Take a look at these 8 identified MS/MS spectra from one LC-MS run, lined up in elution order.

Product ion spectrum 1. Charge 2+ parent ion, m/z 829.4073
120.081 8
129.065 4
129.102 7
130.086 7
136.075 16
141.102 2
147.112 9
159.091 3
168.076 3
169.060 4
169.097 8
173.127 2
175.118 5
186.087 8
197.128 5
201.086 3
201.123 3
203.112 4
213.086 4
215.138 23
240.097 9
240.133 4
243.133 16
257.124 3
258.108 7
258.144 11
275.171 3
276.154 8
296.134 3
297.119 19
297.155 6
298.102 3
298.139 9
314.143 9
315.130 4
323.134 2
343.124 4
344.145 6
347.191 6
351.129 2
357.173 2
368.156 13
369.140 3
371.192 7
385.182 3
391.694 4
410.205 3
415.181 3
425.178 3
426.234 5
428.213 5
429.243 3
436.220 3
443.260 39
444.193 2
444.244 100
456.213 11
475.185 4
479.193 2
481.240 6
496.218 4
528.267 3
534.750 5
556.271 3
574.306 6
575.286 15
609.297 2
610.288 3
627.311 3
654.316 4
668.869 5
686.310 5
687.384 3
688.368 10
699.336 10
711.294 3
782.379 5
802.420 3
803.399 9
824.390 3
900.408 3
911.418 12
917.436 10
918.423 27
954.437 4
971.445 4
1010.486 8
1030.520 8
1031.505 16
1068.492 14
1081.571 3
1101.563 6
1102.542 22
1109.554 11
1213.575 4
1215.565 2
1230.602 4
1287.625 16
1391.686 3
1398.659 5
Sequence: LEQGQAIDDLMPAQ(deam)K
Estimated confidence: secure
Monoisotopic mass: 1656.8029 Da; From protein: Creatine kinase B-type (Ckb, Q04447); Protein positions: 367-381
Peak identities: 129.102 -> y1-H2O | 130.086 -> y1-NH3 | 141.102 -> int PA-CO | 147.112 -> y1 | 169.097 -> int PA | 186.087 -> int QG | 201.086 -> int AQ(deam) | 215.138 -> a2 | 240.097 -> int EQ-H2O | 243.133 -> b2 | 257.124 -> int GQA | 258.108 -> int EQ | 258.144 -> y2-H2O | 276.154 -> y2 | 297.119 -> int EQG-H2O | 298.139 -> int PAQ(deam) | 314.143 -> int QGQ | 315.130 -> int EQG | 344.145 -> int IDD | 347.191 -> y3 | 371.192 -> b3 | 385.182 -> int QGQA | 410.205 -> b4-H2O | 415.181 -> int AIDD | 426.234 -> y4-H2O | 428.213 -> b4 | 444.244 -> y4 | 475.185 -> int DDLM | 556.271 -> b5 | 575.286 -> y5 | 609.297 -> b6-H2O | 610.288 -> b6-NH3 | 627.311 -> b6 | 688.368 -> y6 | 699.336 -> y13-H2O^2+ | 803.399 -> y7 | 900.408 -> y8-H2O | 918.423 -> y8 | 1031.505 -> y9 | 1102.542 -> y10 | 1213.575 -> y11-NH3 | 1230.602 -> y11 | 1287.625 -> y12 | 1398.659 -> y13-NH3

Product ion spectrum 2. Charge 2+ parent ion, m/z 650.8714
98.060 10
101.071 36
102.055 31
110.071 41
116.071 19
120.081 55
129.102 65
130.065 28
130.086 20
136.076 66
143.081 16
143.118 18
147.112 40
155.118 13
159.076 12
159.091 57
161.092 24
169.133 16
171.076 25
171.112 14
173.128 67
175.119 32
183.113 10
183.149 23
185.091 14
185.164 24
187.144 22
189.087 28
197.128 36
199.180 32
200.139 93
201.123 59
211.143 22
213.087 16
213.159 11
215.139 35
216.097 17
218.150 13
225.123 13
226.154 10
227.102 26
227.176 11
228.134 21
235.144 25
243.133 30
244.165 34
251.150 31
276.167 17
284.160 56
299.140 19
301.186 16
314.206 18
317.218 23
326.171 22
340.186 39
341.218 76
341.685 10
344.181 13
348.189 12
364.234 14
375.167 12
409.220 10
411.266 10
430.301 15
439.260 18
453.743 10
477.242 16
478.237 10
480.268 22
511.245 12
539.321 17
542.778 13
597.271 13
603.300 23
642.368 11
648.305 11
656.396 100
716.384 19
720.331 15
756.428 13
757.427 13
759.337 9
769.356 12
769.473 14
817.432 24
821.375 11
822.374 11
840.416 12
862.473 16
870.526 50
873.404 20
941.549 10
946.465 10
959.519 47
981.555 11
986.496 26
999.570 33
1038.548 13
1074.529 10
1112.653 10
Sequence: STLQ(deam)TLPEIVAK
Estimated confidence: secure
Monoisotopic mass: 1299.7286 Da; From protein: Mitochondrial proton/calcium exchanger protein (Letm1, Q9Z2I0); Protein positions: 434-445
Peak identities: 102.055 -> imm. E | 129.102 -> y1-H2O | 130.086 -> y1-NH3 | 147.112 -> y1 | 161.092 -> a2 | 171.076 -> b2-H2O | 189.087 -> b2 | 200.139 -> y2-H2O | 201.123 -> y2-NH3 | 218.150 -> y2 | 284.160 -> b3-H2O | 317.218 -> y3 | 326.171 -> int TLQ(deam)-H2O | 340.186 -> int LPE | 344.181 -> int TLQ(deam) | 430.301 -> y4 | 656.396 -> y6 | 769.473 -> y7 | 870.526 -> y8 | 981.555 -> y9-H2O | 999.570 -> y9 | 1112.653 -> y10

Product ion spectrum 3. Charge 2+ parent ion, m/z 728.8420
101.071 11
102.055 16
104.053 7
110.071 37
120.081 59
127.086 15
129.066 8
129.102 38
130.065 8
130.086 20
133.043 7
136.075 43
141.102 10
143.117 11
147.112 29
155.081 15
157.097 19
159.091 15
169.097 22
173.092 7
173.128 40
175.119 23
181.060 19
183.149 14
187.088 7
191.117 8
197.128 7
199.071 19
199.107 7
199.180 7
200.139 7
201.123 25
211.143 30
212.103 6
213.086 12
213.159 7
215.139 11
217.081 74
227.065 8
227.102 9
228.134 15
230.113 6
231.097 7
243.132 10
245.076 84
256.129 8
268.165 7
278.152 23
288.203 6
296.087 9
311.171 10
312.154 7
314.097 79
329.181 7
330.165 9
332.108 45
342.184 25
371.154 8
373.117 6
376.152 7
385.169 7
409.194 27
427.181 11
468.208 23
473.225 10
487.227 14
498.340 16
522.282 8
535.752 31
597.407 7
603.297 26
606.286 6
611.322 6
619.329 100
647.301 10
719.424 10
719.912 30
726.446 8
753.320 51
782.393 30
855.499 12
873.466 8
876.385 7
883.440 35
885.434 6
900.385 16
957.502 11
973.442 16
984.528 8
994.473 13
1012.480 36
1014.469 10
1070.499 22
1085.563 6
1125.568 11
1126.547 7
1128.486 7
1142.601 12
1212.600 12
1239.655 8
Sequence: N(deam)ESLETYPLMMK
Estimated confidence: probable
Monoisotopic mass: 1455.6626 Da; From protein: Sodium/potassium-transporting ATPase subunit beta-1 (Atp1b1, P14094); Protein positions: 193-204
Peak identities: 102.055 -> imm. E | 104.053 -> imm. M | 129.102 -> y1-H2O | 130.086 -> y1-NH3 | 136.075 -> imm. Y | 147.112 -> y1 | 217.081 -> a2 | 227.065 -> b2-H2O | 245.076 -> b2 | 278.152 -> y2 | 312.154 -> int ESL-H2O | 314.097 -> b3-H2O | 330.165 -> int ESL | 332.108 -> b3 | 342.184 -> int PLM | 409.194 -> y3 | 427.181 -> b4-H2O | 473.225 -> int PLMM | 522.282 -> y4 | 619.329 -> y5 | 782.393 -> y6 | 883.440 -> y7 | 994.473 -> y8-H2O | 1012.480 -> y8 | 1125.568 -> y9 | 1212.600 -> y10

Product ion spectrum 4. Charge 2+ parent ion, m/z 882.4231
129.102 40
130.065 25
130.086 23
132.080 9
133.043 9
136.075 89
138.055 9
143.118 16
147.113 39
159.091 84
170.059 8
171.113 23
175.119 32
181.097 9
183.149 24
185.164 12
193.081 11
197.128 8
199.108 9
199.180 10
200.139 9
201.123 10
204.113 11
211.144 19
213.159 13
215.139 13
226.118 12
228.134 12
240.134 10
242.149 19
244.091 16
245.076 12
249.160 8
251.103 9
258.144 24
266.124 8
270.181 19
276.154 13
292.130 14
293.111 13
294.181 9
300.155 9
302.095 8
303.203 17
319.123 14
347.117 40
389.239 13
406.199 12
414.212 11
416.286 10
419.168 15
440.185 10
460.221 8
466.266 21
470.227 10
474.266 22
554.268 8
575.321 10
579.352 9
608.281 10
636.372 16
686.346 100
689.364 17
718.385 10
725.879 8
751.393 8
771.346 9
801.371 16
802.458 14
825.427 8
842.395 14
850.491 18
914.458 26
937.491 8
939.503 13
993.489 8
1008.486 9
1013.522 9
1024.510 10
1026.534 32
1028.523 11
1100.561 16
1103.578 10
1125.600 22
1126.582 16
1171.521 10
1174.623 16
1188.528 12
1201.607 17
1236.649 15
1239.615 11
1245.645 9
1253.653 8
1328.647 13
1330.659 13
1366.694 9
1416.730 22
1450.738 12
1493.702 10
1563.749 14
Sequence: WC(cam)YQVSHLNWLEK with an M+1 precursor
Estimated confidence: secure
Monoisotopic mass: 1761.8297 Da; From protein: Regulator of microtubule dynamics protein 3 (Rmdn3, Q3UJU9); Protein positions: 373-385
Peak identities: 129.102 -> y1-H2O | 130.086 -> y1-NH3 | 133.043 -> imm. C(cam) | 136.075 -> imm. Y | 147.113 -> y1 | 159.091 -> imm. W | 258.144 -> y2-H2O | 276.154 -> y2 | 319.123 -> a2 | 347.117 -> b2 | 389.239 -> y3 | 414.212 -> int LNW | 575.321 -> y4 | 689.364 -> y5 | 802.458 -> y6 | 939.503 -> y7 | 1026.534 -> y8 | 1125.600 -> y9 | 1188.528 -> b9 | 1236.649 -> y10-NH3 | 1253.653 -> y10 | 1416.730 -> y11

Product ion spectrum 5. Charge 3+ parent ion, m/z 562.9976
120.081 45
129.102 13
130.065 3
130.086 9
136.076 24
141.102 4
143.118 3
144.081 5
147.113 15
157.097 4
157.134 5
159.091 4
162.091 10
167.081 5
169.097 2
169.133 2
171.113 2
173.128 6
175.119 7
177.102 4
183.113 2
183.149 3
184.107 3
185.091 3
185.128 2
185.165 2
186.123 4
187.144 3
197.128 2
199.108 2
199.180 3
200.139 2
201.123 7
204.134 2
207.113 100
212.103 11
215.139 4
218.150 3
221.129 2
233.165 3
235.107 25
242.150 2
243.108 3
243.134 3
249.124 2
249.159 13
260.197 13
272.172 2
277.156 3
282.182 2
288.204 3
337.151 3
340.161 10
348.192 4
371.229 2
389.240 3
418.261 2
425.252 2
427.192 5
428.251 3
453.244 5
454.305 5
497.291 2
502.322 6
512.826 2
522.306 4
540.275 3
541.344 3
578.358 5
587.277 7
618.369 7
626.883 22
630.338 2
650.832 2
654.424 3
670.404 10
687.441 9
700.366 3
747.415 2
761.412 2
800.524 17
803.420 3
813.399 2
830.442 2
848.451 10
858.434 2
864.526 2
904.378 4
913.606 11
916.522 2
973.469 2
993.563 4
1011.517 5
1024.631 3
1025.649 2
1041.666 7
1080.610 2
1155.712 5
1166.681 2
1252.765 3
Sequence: SFLSPNQILK(cam)LEIK
Estimated confidence: probable
Monoisotopic mass: 1685.9716 Da; From protein: ATP synthase peripheral stalk subunit OSCP, mitochondrial (Atp5po, Q9DB20); Protein positions: 163-176
Peak identities: 120.081 -> imm. F | 129.102 -> y1-H2O | 130.086 -> y1-NH3 | 147.113 -> y1 | 157.097 -> int SP-CO | 167.081 -> int SP-H2O | 173.128 -> int LS-CO | 183.113 -> int LS-H2O | 184.107 -> int PN-CO | 185.091 -> int SP | 201.123 -> int LS | 207.113 -> a2 | 212.103 -> int PN | 215.139 -> int LE-CO | 235.107 -> b2 | 242.150 -> int QI | 243.108 -> int NQ | 243.134 -> int LE | 260.197 -> y2 | 340.161 -> int PNQ | 348.192 -> b3 | 371.229 -> y3-H2O | 389.240 -> y3 | 427.192 -> int SPNQ | 428.251 -> int K(cam)LE | 453.244 -> int PNQI | 502.322 -> y4 | 512.826 -> y8-NH3^2+ | 578.358 -> y9^2+ | 618.369 -> y10-NH3^2+ | 626.883 -> y10^2+ | 670.404 -> y11^2+ | 687.441 -> y5 | 800.524 -> y6 | 913.606 -> y7 | 1024.631 -> y8-NH3 | 1041.666 -> y8 | 1155.712 -> y9 | 1252.765 -> y10

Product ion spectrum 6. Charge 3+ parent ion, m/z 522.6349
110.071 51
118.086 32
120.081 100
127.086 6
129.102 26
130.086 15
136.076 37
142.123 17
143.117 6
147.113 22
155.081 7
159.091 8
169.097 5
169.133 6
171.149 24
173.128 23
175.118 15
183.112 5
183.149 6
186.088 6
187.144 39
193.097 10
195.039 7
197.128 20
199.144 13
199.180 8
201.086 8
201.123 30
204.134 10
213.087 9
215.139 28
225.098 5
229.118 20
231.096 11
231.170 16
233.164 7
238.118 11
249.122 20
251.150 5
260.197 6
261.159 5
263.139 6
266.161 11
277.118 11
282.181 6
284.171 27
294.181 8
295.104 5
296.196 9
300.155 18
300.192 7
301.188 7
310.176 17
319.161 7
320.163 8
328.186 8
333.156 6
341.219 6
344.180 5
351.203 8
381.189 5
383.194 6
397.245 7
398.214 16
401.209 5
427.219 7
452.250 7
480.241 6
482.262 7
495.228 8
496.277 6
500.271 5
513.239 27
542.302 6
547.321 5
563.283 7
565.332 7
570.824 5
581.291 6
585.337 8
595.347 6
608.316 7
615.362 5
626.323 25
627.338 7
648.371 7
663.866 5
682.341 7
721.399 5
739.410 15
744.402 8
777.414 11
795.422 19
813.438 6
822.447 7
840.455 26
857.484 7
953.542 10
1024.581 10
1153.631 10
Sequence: ITVVEALTLLN(deam)NHK
Estimated confidence: secure
Monoisotopic mass: 1564.8825 Da; From protein: NADH dehydrogenase [ubiquinone] 1 alpha subcomplex assembly factor 4 (Ndufaf4, Q9D1H6); Protein positions: 112-125
Peak identities: 110.071 -> imm. H | 129.102 -> y1-H2O | 130.086 -> y1-NH3 | 147.113 -> y1 | 187.144 -> a2 | 197.128 -> b2-H2O | 215.139 -> b2 | 266.161 -> y2-H2O | 282.181 -> int TVV-H2O | 284.171 -> y2 | 296.196 -> b3-H2O | 300.155 -> int VEA | 300.192 -> int TVV | 310.176 -> int VVE-H2O | 328.186 -> int VVE | 381.189 -> y3-NH3 | 398.214 -> y3 | 495.228 -> y4-H2O | 513.239 -> y4 | 595.347 -> b6-H2O | 626.323 -> y5 | 739.410 -> y6 | 822.447 -> y7-H2O | 840.455 -> y7 | 953.542 -> y8 | 1024.581 -> y9 | 1153.631 -> y10

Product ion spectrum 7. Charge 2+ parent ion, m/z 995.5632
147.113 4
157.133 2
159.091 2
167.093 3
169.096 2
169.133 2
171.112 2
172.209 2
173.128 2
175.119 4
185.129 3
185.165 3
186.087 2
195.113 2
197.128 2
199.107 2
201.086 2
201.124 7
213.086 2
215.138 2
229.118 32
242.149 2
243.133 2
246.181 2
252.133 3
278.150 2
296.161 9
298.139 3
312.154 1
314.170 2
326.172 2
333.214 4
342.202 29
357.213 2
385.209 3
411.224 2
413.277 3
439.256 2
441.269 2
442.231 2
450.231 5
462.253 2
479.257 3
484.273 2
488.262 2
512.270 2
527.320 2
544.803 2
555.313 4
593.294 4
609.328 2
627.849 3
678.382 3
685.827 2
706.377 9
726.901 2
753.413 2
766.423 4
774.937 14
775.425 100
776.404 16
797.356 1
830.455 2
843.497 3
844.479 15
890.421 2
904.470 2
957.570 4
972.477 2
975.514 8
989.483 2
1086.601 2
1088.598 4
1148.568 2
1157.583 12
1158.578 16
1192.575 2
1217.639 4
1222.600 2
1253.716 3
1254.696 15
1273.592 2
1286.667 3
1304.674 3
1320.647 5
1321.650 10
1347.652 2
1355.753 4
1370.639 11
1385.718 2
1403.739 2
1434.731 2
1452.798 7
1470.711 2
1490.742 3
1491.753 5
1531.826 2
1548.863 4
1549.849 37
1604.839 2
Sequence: VELVPPTPAEIPTAIQ(deam)SVK
Estimated confidence: secure
Monoisotopic mass: 1989.1034 Da; From protein: ATP synthase F(0) complex subunit g, mitochondrial (Atp5mg, Q9CPQ8); Protein positions: 36-54
Peak identities: 147.113 -> y1 | 157.133 -> int AI-CO | 169.096 -> int PA | 169.133 -> int VP-CO | 171.112 -> int PT-CO | 185.129 -> int AI | 195.113 -> int PP | 197.128 -> int VP | 199.107 -> int PT | 201.086 -> int AE | 201.124 -> a2 | 215.138 -> int EL-CO | 229.118 -> b2 | 243.133 -> int EL | 246.181 -> y2 | 278.150 -> int PPT-H2O | 296.161 -> int PPT | 298.139 -> int PAE | 314.170 -> int AEI | 333.214 -> y3 | 342.202 -> b3 | 411.224 -> int PAEI | 413.277 -> a4 | 439.256 -> int ELVP | 441.269 -> b4 | 462.253 -> y4 | 512.270 -> int PTAIQ(deam) | 593.294 -> int PPTPAE | 609.328 -> int PTPAEI | 627.849 -> y12^2+ | 678.382 -> y13^2+ | 726.901 -> y14^2+ | 766.423 -> y15-H2O^2+ | 775.425 -> y15^2+ | 844.479 -> y8 | 957.570 -> y9 | 1086.601 -> y10 | 1254.696 -> y12 | 1355.753 -> y13 | 1452.798 -> y14 | 1531.826 -> y15-H2O | 1549.849 -> y15

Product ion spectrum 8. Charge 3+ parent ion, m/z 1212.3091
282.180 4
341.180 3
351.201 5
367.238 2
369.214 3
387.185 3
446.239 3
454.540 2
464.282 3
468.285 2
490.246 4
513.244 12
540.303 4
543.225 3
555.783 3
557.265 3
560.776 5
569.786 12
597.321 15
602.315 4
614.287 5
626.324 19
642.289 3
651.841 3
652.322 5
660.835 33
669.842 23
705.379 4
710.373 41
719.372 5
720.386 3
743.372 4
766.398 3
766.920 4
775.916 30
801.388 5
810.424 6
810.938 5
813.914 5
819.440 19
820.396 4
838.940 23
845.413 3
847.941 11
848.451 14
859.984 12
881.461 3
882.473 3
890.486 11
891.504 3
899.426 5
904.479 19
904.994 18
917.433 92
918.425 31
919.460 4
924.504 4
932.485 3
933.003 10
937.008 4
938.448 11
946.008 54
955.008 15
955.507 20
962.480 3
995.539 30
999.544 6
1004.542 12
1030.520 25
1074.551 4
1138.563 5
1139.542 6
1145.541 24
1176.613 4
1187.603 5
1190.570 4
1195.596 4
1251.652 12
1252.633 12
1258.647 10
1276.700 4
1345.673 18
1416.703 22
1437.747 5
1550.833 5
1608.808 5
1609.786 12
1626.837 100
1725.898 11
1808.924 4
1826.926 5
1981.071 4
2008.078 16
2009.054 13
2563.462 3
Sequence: GDVREPFHSILSVLSGLTVPIASIDIPSGWDVEK with an M+1 precursor
Estimated confidence: secure
Monoisotopic mass: 3632.9090 Da; From protein: NAD(P)H-hydrate epimerase (Naxe, Q8K4Z3); Protein positions: 188-221
Peak identities: 282.180 -> int PIA | 369.214 -> int PIAS | 387.185 -> int ASID | 490.246 -> y4 | 513.244 -> b9^2+ | 557.265 -> b5 | 560.776 -> b10-H2O^2+ | 569.786 -> b10^2+ | 597.321 -> int PIASID | 626.324 -> b11^2+ | 642.289 -> int PSGWDV | 660.835 -> b12-H2O^2+ | 669.842 -> b12^2+ | 710.373 -> b13-H2O^2+ | 719.372 -> b13^2+ | 766.920 -> b14-H2O^2+ | 775.916 -> b14^2+ | 801.388 -> b7 | 810.424 -> b15-H2O^2+ | 813.914 -> y15^2+ | 819.440 -> b15^2+ | 820.396 -> y7 | 838.940 -> b16-H2O^2+ | 847.941 -> b16^2+ | 899.426 -> y8-H2O | 904.479 -> b17^2+ | 917.433 -> y8 | 938.448 -> b8 | 946.008 -> b18-H2O^2+ | 955.008 -> b18^2+ | 955.507 -> b18^2+ isotope | 995.539 -> b19-H2O^2+ | 1004.542 -> b19^2+ | 1030.520 -> y9 | 1138.563 -> b10 | 1145.541 -> y10 | 1251.652 -> b11 | 1258.647 -> y11 | 1345.673 -> y12 | 1416.703 -> y13 | 1437.747 -> b13 | 1550.833 -> b14 | 1608.808 -> y15-H2O | 1609.786 -> y15-NH3 | 1626.837 -> y15 | 1725.898 -> y16 | 1808.924 -> y17-H2O | 1826.926 -> y17 | 2008.078 -> b19

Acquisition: The material is from Mus musculus. Conditions of this sample: genotype: wild type. Enzymatic digestion was performed using trypsin. Instrument = Q Exactive Plus; fragmentation = HCD.